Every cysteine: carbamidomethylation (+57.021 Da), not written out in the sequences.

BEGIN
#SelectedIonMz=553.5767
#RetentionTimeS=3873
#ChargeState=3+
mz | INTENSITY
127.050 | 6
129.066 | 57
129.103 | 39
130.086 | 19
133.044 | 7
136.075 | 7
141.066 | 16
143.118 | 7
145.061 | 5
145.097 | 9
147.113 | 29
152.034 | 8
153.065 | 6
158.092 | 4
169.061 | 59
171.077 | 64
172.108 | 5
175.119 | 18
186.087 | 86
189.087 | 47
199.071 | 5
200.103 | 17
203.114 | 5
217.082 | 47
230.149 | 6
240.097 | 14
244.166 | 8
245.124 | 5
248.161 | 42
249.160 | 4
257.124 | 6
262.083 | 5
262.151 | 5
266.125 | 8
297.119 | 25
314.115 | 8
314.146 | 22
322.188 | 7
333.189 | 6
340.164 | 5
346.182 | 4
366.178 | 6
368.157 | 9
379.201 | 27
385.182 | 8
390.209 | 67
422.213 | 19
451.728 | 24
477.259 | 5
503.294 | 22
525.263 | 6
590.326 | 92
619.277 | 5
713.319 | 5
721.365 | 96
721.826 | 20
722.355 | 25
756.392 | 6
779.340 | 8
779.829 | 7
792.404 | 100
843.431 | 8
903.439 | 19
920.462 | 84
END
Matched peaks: 147.113 y1 +K | 248.161 y2 +T | 379.201 y3 +M | 756.392 y6 +TYI | 843.431 y7 +S | 422.213 y7(2+) | 721.826 y12(2+) | 779.340 y13(2+) +D | 217.082 b2 +TD | 129.103 y1-H2O | 130.086 y1-NH3 | 230.149 y2-H2O | 619.277 y10-NH3(2+) | 713.319 y12-NH3(2+) | 199.071 b2-H2O | 189.087 a2 | 346.182 int IMT | 133.044 imm(C(cam)) | 136.075 imm(Y)
Top hit: TDSTCNHSTYIMTK - 0.99
Elemental formula: C67H107N19O26S2; Calculated mass: 1657.7076 Da; Share of listed intensity explained: 25%; Backbone bonds with an ion: 7 of 13; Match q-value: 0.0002; Measured neutral mass: 1657.708 Da; Residues the ladder does not order: S3-H7, T9-I11
Probable second peptide in the scan: GQQAMSIGASR (2+), giving 175.119 y1 | 186.087 b2 | 262.151 y2 | 314.146 b3 | 333.189 y3 | 385.182 b4 | 390.209 y4 | 503.294 y5 | 590.326 y6 | 721.365 y7 | 792.404 y8 | 920.462 y9

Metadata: The sample is from Caenorhabditis elegans. Recorded for this sample: material: whole animals, neuronal proteins labelled by TurboID; genotype: pan-neuronal pkc-1(A160E) gain of function; pan-neuronal TurboID; time: young adult; extract: streptavidin-enriched proteins, total peptides. Proteins were subjected to digestion with trypsin. Run on Q Exactive HF, fragmented with HCD.